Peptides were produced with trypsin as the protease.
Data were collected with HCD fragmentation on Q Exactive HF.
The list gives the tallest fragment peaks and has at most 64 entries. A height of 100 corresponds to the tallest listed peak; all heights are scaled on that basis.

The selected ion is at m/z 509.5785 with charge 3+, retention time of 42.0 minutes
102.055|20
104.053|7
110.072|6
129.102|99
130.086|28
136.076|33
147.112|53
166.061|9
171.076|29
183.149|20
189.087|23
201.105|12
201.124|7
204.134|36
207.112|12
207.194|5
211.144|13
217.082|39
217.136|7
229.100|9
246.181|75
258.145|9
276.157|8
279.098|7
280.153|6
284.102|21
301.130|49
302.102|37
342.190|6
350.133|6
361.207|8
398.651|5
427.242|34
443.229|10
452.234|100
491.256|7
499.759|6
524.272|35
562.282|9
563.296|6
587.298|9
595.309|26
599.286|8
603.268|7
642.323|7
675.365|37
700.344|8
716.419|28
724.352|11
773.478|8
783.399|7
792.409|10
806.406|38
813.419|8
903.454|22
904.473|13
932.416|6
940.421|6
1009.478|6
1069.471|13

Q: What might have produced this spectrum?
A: TDIKETDEAYDVK [0.99]

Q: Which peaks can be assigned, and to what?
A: y1 147.112, y2 246.181, y3 361.207, y4 524.272, y5 595.309, y6 724.352, y8 940.421, y9 1069.471, y10(2+) 599.286, b2 217.082, b5 587.298, b8 932.416, y1-H2O 129.102, y1-NH3 130.086, a2 189.087, int(AYD) 350.133, E immonium 102.055, Y immonium 136.076
Probable co-eluting peptide: LPMIDKDGK (2+), giving y2 204.134, b2 211.144, y5 562.282, y6 675.365, y7 806.406, b7 813.419